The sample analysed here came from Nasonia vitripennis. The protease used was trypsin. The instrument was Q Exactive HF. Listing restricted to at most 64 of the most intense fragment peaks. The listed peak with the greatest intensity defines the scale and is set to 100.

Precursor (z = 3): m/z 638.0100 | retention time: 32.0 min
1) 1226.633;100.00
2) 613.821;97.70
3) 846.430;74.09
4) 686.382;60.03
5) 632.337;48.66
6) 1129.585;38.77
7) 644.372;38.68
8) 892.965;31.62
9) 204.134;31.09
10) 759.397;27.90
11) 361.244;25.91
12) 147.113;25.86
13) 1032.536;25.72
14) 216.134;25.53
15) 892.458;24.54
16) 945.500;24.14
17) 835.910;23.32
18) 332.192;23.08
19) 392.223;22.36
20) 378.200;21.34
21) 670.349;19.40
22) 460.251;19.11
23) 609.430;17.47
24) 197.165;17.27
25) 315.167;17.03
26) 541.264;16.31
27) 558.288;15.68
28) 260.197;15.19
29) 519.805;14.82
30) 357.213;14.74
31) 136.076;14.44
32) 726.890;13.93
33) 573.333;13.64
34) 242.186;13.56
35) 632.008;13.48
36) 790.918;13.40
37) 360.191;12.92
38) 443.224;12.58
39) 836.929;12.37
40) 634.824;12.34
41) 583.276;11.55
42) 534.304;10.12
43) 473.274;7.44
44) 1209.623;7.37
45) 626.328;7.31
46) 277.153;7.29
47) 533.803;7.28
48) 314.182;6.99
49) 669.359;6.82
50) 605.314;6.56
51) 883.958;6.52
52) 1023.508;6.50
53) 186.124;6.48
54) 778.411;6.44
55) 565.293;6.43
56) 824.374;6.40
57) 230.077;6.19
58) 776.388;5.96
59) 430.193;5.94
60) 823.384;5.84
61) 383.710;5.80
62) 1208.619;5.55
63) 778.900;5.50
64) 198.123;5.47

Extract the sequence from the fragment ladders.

The 3+ precursor at m/z 638.0100 corresponds to a neutral mass of 1911.008 Da.

Here is the y series, read from the C-terminus and starting from water plus a proton (19.018):
y1 147.113: +128.095 = K
y2 204.134: +57.021 = G
y3 332.192: +128.058 = Q
y4 460.251: +128.059 = Q
y5 573.333: +113.082 = L/I
y6 644.372: +71.039 = A
y7 759.397: +115.025 = D
y8 846.430: +87.033 = S
y9 945.500: +99.070 = V
y10 1032.536: +87.036 = S
y11 1129.585: +97.049 = P
y12 1226.633: +97.048 = P
Mass difference, last y ion to MH+: 685.38 = unidentified residues

In the b series, reading runs from the N-terminus and begins at a proton (1.007):
b2 242.186: +241.179 = a mass that would fit K + L/I
b3 357.213: +115.027 = D
b5 558.288: +201.075 = a mass that would fit N + S
b6 686.382: +128.094 = K

Together the steps give <gap 241.179>D<gap 201.075>KPPSVSDALQQGK, with each open stretch written as its mass. L stands for leucine or isoleucine, which have the same mass.

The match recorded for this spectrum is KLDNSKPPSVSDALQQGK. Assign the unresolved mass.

241.179 = KL (calculated 241.179)
201.075 = NS (calculated 201.075)
Whole peptide: calculated 1911.006 Da, measured 1911.008.

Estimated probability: 99%
Matched peaks:
y1 +K	147.113
y2 +G	204.134
y3 +Q	332.192
y4 +Q	460.251
y5 +L	573.333
y6 +A	644.372
y7 +D	759.397
y8 +S	846.430
y9 +V	945.500
y10 +S	1032.536
y11 +P	1129.585
y11^2	565.293
y12 +P	1226.633
y12^2	613.821
y15^2 +NSK	778.411
y16^2 +D	835.910
y17^2 +L	892.458
b2 +KL	242.186
b3 +D	357.213
b5 +NS	558.288
b6 +K	686.382
b7^2 +P	392.223
b10^2 +PSV	533.803
b12^2 +SD	634.824
b13^2 +A	670.349
b14^2 +L	726.890
b15^2 +Q	790.918
y2-H2O	186.124
y3-NH3	315.167
y4-NH3	443.224
y6-NH3^2	314.182
y12-H2O	1208.619
y12-NH3	1209.623
y12-NH3^2	605.314
y17-NH3^2	883.958
b5-NH3	541.264
b6-NH3	669.359
b7-NH3^2	383.710
precursor-H2O^3	632.008
precursor-NH3^3	632.337
int SK-H2O	198.123
int SK	216.134
int DN	230.077
int LDNS	430.193
int PPSVSD	583.276
y17^2 13C	892.965